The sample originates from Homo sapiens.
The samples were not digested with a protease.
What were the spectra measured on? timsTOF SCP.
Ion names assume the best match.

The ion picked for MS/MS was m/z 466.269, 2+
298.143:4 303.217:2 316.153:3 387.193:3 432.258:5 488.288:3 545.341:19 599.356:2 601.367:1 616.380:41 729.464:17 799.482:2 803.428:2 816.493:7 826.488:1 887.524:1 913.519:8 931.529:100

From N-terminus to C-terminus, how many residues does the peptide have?
A total of 8 residues.

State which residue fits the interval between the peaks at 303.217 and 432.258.
A gap of 129.041 fits glutamate (E), residue mass 129.043.

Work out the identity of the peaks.
931.529 (parent), 616.380 (y5), 545.341 (y4), 729.464 (y6), 816.493 (y7), 432.258 (y3), 298.143 (b3-H2O), 316.153 (b3), 387.193 (b4), 599.356 (y5-NH3), 303.217 (y2), 799.482 (y7-NH3)

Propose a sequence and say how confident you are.
DSLAIERK
Confidence: very high, 99%

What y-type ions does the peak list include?
y2, y3, y4, y5, y6 and y7.

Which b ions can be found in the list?
b3 and b4.

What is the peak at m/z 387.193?
Peak at m/z 387.193, assigned b4: the first 4 residues (DSLA), charge 1+.

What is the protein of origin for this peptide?
Signal peptidase complex subunit 2 (SPCS2, Q15005), residues 217 to 224.